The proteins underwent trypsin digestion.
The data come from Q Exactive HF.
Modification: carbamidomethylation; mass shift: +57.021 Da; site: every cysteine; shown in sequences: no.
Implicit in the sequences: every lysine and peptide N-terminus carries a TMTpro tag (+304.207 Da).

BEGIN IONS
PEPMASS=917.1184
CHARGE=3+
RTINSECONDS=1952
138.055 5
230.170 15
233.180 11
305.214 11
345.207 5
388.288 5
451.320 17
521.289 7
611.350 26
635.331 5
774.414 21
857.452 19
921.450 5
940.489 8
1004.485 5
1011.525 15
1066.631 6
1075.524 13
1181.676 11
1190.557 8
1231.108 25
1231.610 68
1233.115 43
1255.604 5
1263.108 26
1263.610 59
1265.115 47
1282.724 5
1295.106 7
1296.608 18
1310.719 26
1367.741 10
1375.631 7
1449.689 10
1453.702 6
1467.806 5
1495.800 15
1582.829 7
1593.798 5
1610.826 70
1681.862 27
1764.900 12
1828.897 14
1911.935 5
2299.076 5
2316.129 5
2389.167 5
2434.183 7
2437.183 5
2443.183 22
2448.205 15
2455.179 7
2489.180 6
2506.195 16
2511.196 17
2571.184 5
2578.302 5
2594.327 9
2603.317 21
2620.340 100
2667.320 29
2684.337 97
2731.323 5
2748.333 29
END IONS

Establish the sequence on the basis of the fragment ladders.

Taking the precursor at m/z 917.1184 with its charge of 3+, we get a neutral mass of 2748.333 Da.

y ions in order from the C-terminus, measured from water plus a proton (19.018):
y1 451.320: +432.302 = K(+304.21)
y2 611.350: +160.030 = C(+57.02)
y3 774.414: +163.064 = Y
y4 921.450: +147.036 = M(+15.99)
From the final y ion to the full peptide (MH+): 1827.89 = residues left unassigned

b series, N-terminal end first, starting from the mass of a proton (1.007):
b2 521.289: +520.282 = a mass that would fit D + T, or E + S, after taking off the terminal +304.21
b3 635.331: +114.042 = N
b5 1181.676: +546.345 = a mass that would fit K(+304.21) + N
b6 1310.719: +129.043 = E
b7 1367.741: +57.022 = G
b8 1495.800: +128.059 = Q
b9 1610.826: +115.026 = D
b10 1681.862: +71.036 = A
b11 1828.897: +147.035 = M(+15.99)

Partial sequence: (520.282 Da)N(546.345 Da)EGQDAM(+15.99)M(+15.99)YCK.

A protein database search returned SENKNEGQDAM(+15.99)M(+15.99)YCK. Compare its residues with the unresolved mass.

Gap 520.282 -> (+304.21)-SE (520.282)
Gap 546.345 -> K(+304.21)N (546.345)
Whole peptide: calculated 2748.334 Da, measured 2748.333.

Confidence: 99%
Labelled peaks:
  305.214 intact tag
  451.320 y1+
  521.289 b2+
  611.350 y2+
  635.331 b3+
  774.414 y3+
  857.452 y4-CH4SO+
  921.450 y4+
  1004.485 y5-CH4SO+
  1075.524 y6-CH4SO+
  1181.676 b5+
  1190.557 y7-CH4SO+
  1282.724 a6+
  1310.719 b6+
  1367.741 b7+
  1375.631 y9-CH4SO+
  1467.806 a8+
  1495.800 b8+
  1582.829 a9+
  1593.798 b9-NH3+
  1610.826 b9+
  1681.862 b10+
  1764.900 b11-CH4SO+
  1828.897 b11+
  1911.935 b12-CH4SO+